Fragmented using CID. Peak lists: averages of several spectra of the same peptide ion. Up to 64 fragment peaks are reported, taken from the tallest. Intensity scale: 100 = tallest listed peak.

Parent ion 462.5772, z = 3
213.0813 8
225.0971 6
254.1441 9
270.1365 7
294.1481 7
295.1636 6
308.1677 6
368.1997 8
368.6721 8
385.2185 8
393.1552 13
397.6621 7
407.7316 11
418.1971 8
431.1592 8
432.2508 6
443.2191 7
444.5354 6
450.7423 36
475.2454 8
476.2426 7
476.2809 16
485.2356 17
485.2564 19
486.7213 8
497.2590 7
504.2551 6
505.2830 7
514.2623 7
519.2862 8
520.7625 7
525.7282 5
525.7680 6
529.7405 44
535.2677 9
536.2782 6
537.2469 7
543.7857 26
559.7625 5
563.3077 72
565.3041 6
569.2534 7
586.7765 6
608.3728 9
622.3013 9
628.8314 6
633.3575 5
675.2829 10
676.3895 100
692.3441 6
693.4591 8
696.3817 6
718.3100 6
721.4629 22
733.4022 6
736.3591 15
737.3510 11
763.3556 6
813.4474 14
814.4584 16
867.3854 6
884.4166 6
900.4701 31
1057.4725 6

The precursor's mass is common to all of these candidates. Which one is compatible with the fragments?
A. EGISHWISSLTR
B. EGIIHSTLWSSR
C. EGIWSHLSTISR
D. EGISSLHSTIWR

EGIWSHLSTISR, choice C. Matched b and y ions: 5 for A, 4 for B, 8 for C and 2 for D.

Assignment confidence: 99%
Peaks accounted for: 450.74 = y8++; 476.28 = y4; 535.27 = y9-NH3++; 543.79 = y9++; 563.31 = y5; 628.83 = y11++; 676.39 = y6; 813.45 = y7; 900.47 = y8